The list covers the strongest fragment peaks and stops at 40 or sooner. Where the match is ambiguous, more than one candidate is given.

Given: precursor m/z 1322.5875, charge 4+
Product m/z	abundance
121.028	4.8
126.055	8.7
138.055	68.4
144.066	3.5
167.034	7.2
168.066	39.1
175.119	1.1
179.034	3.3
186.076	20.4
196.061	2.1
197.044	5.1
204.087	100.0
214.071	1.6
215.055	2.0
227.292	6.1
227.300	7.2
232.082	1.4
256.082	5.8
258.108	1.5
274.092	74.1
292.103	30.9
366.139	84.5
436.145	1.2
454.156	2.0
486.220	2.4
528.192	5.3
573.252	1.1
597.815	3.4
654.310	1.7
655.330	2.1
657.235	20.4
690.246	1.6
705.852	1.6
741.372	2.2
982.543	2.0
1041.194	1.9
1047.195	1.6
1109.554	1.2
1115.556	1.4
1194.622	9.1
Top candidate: no confident match

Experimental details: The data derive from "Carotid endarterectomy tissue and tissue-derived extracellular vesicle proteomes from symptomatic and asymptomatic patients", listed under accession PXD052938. Source organism: Homo sapiens. Enzyme used for proteolysis: trypsin. Fragmentation by HCD; spectra measured on Orbitrap Exploris 480.